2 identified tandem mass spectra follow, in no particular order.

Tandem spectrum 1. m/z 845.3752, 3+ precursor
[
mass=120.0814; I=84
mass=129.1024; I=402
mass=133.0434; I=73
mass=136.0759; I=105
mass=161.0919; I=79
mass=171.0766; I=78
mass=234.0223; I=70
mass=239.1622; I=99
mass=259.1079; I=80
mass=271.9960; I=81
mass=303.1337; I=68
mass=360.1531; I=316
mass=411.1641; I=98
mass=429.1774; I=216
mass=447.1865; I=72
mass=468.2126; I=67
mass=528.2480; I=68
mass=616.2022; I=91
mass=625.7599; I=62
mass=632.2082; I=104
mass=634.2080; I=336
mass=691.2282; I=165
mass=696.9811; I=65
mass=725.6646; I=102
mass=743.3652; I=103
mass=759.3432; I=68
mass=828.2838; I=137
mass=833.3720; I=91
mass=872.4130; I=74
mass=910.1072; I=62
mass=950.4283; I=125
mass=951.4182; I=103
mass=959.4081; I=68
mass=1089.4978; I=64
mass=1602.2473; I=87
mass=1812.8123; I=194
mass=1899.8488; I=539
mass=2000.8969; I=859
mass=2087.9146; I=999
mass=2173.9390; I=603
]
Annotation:
120.08 F immonium
136.08 Y immonium
259.11 b2
360.15 b3
429.18 b4-H2O
447.19 b4
528.25 y4
743.37 y6
759.34 y13-H2O(2+)
872.41 y7
950.43 y16(2+)
1812.81 y15
1899.85 y16
2000.90 y17
2087.91 y18
Likeliest peptide: (pyro)-QFTSSTSYNRGDSTFESKSYKM
ID confidence: 90%
Next best: none in contention
Explained intensity: 55%
Bond coverage: 9 of 21

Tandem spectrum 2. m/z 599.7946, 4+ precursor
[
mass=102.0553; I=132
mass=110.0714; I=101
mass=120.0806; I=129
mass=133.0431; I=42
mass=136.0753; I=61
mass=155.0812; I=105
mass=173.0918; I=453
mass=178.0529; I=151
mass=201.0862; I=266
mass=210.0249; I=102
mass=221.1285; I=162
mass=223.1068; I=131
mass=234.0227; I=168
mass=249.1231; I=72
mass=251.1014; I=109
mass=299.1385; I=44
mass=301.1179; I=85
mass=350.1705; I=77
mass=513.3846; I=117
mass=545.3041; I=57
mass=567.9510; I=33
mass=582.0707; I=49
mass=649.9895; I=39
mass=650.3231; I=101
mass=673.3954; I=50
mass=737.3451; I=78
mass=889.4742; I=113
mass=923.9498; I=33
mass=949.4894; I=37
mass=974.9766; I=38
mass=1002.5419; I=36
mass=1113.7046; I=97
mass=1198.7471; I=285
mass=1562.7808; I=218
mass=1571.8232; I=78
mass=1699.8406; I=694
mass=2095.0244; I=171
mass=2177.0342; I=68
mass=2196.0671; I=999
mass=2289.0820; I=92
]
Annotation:
102.06 E immonium
110.07 H immonium
120.08 F immonium
133.04 C(cam) immonium
173.09 a2
201.09 b2
221.13 internal TF-CO
249.12 internal TF
350.17 internal TFT
545.30 y4
649.99 y16(3+)
673.40 y5
889.47 y7
923.95 y15(2+)
1562.78 y13
1699.84 y14
2095.02 y17
2196.07 y18
Likeliest peptide: AETFTFHADIC(cam)TLSEKERQI
ID confidence: 99%
Next best: none in contention
Explained intensity: 65%
Bond coverage: 9 of 19

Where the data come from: Sample from Homo sapiens. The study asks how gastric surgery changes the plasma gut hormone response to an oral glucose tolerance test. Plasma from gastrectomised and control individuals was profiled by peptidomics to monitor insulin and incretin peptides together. Take into account that no protease digestion was applied to these peptides. Spectrometer: Q Exactive.